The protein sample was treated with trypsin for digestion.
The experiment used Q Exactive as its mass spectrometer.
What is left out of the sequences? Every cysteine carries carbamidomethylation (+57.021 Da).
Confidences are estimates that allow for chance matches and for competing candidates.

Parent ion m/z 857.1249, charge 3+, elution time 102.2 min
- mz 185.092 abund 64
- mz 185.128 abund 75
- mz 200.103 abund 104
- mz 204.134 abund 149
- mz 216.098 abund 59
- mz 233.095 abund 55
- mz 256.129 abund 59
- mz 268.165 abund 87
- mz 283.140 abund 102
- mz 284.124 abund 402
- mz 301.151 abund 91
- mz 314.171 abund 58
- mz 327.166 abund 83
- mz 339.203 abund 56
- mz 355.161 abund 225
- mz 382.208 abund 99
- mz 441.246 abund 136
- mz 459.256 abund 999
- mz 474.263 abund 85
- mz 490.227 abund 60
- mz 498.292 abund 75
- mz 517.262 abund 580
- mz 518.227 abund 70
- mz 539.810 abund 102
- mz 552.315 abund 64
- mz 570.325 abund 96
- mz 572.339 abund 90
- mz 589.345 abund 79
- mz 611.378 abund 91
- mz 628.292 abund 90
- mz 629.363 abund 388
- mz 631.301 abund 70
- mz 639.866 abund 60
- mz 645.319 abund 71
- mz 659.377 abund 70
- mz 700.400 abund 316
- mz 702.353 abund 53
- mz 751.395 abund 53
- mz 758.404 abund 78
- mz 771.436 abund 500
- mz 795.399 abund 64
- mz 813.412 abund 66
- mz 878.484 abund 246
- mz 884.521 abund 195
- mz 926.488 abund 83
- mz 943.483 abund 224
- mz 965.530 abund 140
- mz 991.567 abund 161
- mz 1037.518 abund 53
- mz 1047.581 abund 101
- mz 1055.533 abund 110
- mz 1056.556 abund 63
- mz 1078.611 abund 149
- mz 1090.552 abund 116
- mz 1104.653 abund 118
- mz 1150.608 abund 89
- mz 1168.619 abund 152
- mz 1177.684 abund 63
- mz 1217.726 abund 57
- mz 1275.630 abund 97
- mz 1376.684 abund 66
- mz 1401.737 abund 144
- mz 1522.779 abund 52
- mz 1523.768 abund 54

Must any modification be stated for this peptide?
No.

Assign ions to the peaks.
y2 +GK 204.134
y5 +PGT 459.256
y6 +L 572.339
y7 +G 629.363
y8 +A 700.400
y9 +A 771.436
y10 +I 884.521
y11 +Y 1047.581
y15 1401.737
b2 +AQ 200.103
b3 +T 301.151
b6 +VGI 570.325
b9 +GDA 813.412
b10 +I 926.488
b11 +E 1055.533
b12 +L 1168.619
b16 1522.779
y5-H2O 441.246
b3-H2O 283.140
b3-NH3 284.124
b4-H2O 382.208
b6-H2O 552.315
b9-H2O 795.399
b11-H2O 1037.518
b12-H2O 1150.608
AI internal 185.128
GTG internal 216.098
PGT internal 256.129
GLP internal 268.165
AIE internal 314.171
AGLP internal 339.203
PADA internal 355.161
PADAY internal 518.227

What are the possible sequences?
1) AQTVGIGDAIELPADAYIAAGLPGTGK | 99%

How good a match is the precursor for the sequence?
Using the theoretical m/z of 857.1218, one obtains an error of +3.6 ppm.

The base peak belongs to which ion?
You are looking at y5 at m/z 459.256, which corresponds to the last 5 residues (PGTGK), charge 1+.